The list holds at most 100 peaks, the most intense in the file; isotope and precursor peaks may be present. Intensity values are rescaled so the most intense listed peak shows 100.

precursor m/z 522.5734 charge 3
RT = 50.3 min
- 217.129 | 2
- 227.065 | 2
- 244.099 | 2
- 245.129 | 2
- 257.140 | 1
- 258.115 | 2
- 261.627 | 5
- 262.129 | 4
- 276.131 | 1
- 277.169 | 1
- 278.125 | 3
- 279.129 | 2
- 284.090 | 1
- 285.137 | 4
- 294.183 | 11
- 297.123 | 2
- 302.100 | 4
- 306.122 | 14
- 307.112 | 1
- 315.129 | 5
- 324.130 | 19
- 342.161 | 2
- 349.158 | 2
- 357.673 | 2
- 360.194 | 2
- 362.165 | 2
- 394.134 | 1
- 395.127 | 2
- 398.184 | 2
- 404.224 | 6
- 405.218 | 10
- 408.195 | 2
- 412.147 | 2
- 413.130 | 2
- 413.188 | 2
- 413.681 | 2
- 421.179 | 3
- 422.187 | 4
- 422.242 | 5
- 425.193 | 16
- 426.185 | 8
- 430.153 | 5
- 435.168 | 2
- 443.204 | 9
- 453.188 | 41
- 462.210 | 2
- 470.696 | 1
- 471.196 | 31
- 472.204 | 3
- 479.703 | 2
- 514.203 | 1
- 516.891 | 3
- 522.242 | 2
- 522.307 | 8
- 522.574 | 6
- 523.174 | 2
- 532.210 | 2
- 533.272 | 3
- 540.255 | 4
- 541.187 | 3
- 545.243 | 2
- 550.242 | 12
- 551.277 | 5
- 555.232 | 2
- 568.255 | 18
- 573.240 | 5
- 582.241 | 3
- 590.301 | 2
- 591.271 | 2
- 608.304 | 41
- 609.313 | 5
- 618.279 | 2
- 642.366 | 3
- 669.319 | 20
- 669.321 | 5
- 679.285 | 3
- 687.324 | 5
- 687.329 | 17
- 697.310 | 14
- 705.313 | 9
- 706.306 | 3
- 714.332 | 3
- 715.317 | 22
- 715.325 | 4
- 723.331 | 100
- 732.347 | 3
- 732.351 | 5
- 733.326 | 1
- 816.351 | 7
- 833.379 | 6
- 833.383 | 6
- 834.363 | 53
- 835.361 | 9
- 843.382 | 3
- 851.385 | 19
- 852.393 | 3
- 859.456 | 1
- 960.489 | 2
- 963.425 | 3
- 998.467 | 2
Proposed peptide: EGHFPFQDGEQFK
Reliability: 0.99
Mods: none
Elemental formula: C72H96N18O22
Precursor error: +2.4 ppm
Cleavages seen: 9 of 12
Measured neutral mass: 1564.698 Da
Order not shown by the fragments: E1-H3, F12-K13
Assigned peaks: 723.33 [y6] | 834.36 [y7-17] | 608.30 [y5] | 453.19 [b4-18] | 471.20 [b4] | 715.32 [b6] | 324.13 [b3] | 851.39 [y7] | 568.26 [b5] | 697.31 [b6-18] | 306.12 [b3-18] | 550.24 [b5-18] | 294.18 [y2] | 405.22 [y3-17] | 835.36 [y7-17+i] | 705.31 [y6-18] | 443.20 [a4] | 522.57 [precursor(3+)] | 833.38 [y7-18] | 422.24 [y3] | 315.13 [GEQ internal] | 609.31 [y5+i] | 551.28 [y4] | 687.32 [a6] | 430.15 [QDGE internal] | 540.26 [a5] | 302.10 [DGE internal] | 422.19 [b7(2+)] | 285.14 [HF internal] | 843.38 [b7] | 852.39 [y7+i] | 533.27 [y4-18] | 516.89 [precursor-17(3+)] | 706.31 [y6-17] | 998.47 [y8] | 245.13 [FP internal] | 591.27 [y5-17] | 413.19 [b7-18(2+)] | 349.16 [b6-18(2+)] | 413.68 [b7-17(2+)] | 590.30 [y5-18] | 362.17 [y6(2+)] | 479.70 [b8(2+)] | 284.09 [DGE-18 internal] | 470.70 [b8-18(2+)] | 257.14 [HF-28 internal]

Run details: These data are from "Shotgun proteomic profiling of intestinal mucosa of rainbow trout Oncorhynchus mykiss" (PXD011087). The sample comes from Oncorhynchus mykiss. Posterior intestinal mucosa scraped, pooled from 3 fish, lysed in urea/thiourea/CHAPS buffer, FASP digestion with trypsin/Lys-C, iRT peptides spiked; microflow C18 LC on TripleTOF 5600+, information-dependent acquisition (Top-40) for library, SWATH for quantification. The digestion used trypsin. Acquisition was done on TripleTOF 5600.